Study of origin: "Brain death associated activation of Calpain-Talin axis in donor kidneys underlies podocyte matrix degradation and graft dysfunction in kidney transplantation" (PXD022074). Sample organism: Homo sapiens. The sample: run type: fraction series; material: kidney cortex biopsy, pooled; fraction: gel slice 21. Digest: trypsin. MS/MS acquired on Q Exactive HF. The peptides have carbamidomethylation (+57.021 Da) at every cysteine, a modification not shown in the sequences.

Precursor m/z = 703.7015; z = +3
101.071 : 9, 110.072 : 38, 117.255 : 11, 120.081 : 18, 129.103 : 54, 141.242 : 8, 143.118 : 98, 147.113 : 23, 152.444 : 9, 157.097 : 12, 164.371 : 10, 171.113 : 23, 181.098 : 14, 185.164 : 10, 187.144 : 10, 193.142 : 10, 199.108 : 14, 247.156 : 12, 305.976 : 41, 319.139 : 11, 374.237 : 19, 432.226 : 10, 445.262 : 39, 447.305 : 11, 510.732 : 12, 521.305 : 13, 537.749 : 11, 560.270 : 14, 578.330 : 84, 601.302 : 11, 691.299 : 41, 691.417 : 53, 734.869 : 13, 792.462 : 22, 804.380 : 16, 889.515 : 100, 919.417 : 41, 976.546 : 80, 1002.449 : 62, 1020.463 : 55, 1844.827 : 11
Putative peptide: KFNGEDIDTISPTLGFNIK
Estimated confidence: confident, 99%
Mods: none; Molecular formula: C95H149N23O31; Theoretical neutral mass: 2108.0790 Da; Precursor mass error: +1.7 ppm; Matched intensity: 77%; Cleavages seen: 11 of 18; Taxon: Homo sapiens; Measured neutral mass: 2108.083 Da; Stretches of unproven order: K1-D6, I7-D8, N17-I18
Peak annotations: 147.113 = y1, 374.237 = y3, 521.305 = y4, 578.330 = y5, 691.417 = y6, 792.462 = y7, 889.515 = y8, 445.262 = y8²⁺, 976.546 = y9, 691.299 = b6, 919.417 = b8, 1020.463 = b9, 510.732 = b9²⁺, 129.103 = y1-H2O, 1002.449 = b9-H2O, 143.118 = int LG-CO, 171.113 = int LG, 181.098 = int PT-H2O, 199.108 = int PT, 319.139 = int FNG, 432.226 = int LGFN, 120.081 = imm(F)